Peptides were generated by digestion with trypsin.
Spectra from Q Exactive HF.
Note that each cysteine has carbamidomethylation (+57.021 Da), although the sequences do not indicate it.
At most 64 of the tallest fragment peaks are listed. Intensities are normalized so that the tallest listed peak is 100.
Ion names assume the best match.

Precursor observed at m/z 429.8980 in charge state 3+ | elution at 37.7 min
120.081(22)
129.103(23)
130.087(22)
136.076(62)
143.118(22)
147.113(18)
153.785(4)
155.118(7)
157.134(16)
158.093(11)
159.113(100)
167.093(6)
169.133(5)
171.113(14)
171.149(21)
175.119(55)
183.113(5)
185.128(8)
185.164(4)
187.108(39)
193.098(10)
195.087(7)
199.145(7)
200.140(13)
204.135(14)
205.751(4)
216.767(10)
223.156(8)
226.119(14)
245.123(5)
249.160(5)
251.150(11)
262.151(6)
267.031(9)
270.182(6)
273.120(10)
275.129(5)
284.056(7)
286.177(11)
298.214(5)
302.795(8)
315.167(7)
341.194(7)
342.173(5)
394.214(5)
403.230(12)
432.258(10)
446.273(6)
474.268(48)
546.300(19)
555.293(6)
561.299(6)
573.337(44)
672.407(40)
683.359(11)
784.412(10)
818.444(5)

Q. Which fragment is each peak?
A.
136.076,imm Y
143.118,a2
158.093,y1-NH3
171.113,b2
175.119,y1
245.123,y2-NH3
262.151,y2
432.258,y4
546.300,y5
683.359,y6
784.412,y7

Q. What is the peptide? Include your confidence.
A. LGLGYTHNGLSR, 99%
Likely co-fragmented peptide: SVVVAIDR (2+, m/z 429.76): b2 187.108, b3 286.177, y3 403.230, y4 474.268, y5 573.337, y6 672.407